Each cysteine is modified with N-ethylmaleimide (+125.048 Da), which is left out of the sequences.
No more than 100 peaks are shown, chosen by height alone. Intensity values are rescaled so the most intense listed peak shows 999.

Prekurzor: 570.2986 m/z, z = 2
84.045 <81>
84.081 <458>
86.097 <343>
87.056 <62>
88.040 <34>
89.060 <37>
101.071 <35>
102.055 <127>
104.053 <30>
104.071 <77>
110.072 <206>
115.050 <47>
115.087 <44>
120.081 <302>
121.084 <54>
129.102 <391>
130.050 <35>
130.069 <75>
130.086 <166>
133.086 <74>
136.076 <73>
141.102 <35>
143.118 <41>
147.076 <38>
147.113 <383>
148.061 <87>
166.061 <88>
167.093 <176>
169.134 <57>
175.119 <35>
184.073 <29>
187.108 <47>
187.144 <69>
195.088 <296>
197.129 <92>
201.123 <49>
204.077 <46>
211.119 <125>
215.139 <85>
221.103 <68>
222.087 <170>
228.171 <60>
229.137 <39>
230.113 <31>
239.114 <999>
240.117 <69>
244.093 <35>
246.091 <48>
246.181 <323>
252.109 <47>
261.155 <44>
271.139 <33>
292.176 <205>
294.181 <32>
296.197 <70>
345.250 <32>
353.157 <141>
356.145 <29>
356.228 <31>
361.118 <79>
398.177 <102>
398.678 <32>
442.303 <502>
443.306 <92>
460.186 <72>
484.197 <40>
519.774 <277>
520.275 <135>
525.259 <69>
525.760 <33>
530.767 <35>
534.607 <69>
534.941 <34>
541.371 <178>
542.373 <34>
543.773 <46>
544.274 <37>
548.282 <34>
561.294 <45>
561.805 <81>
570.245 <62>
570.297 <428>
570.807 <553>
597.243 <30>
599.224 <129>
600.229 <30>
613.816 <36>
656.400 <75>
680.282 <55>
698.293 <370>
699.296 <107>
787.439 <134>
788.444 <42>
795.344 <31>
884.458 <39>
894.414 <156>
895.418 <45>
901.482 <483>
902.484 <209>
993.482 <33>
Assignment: THNMDVPVVK, 0.99
Molecular formula: C49H82N14O15S; Calculated monoisotopic mass: 1138.5805 Da; Order not shown by the fragments: none
Peak annotations: 84.081 = K-NH3 immonium; 87.056 = N immonium; 88.040 = D immonium; 104.053 = M immonium; 110.072 = H immonium; 129.102 = y1-H2O; 130.086 = y1-NH3; 147.113 = y1; 169.134 = int. VP-CO; 197.129 = int. VP; 211.119 = a2; 221.103 = b2-H2O; 228.171 = y2-H2O; 239.114 = b2; 240.117 = b2 isotope; 246.091 = int. NM; 246.181 = y2; 252.109 = int. HN; 296.197 = int. VPV; 345.250 = y3; 353.157 = b3; 361.118 = int. NMD; 398.177 = b7++; 398.678 = b7++ isotope; 442.303 = y4; 443.306 = y4 isotope; 460.186 = int. NMDV; 484.197 = b4; 519.774 = y9++; 520.275 = y9++ isotope; 541.371 = y5; 542.373 = y5 isotope; 561.294 = precursor-H2O++; 570.297 = precursor++; 599.224 = b5; 600.229 = b5 isotope; 656.400 = y6; 680.282 = b6-H2O; 698.293 = b6; 699.296 = b6 isotope; 787.439 = y7; 788.444 = y7 isotope; 795.344 = b7; 884.458 = y8-NH3; 894.414 = b8; 895.418 = b8 isotope; 901.482 = y8; 902.484 = y8 isotope; 993.482 = b9

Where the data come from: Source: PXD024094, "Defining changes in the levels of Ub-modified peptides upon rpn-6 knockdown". The sample material stems from Caenorhabditis elegans. The proteins were cleaved with trypsin. The fragmentation method was HCD, and the measurements were made on Q Exactive HF.